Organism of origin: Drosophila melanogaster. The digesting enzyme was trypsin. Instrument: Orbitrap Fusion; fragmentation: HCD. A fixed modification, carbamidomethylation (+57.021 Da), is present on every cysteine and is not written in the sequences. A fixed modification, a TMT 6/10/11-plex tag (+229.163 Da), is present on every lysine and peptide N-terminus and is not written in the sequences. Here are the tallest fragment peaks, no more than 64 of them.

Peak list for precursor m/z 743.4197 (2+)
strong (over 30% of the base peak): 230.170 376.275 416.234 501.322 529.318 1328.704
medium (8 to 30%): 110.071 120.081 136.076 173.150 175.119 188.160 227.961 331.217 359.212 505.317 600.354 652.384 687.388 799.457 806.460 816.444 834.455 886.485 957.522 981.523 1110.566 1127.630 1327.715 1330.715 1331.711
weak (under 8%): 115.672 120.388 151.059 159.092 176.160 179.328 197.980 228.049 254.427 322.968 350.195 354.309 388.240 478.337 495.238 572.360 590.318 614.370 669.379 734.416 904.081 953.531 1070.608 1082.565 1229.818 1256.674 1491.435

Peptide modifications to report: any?
Modifications to report: none.

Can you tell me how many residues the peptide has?
Length: 9 residues.

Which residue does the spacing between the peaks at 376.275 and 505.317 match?
Observed difference: 129.042. Matching residue: glutamate (E). Residue mass: 129.043.

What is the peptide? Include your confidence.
{"EGIASFFEK": "confident"}

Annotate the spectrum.
whole tag = 230.170, y1 = 376.275, a3 = 501.322, b3 = 529.318, b2 = 416.234, a1 = 331.217, b4 = 600.354, y6 = 957.522, b1 = 359.212, y3 = 652.384, b5 = 687.388, immonium F = 120.081, y2 = 505.317, y5 = 886.485, b7 = 981.523, y8 = 1127.630, b6 = 834.455, a6 = 806.460, y4 = 799.457, b8 = 1110.566, b6-H2O = 816.444, precursor-H2O++ = 734.416, a2 = 388.240, a7 = 953.531, y7 = 1070.608, b5-H2O = 669.379, a8 = 1082.565, a4 = 572.360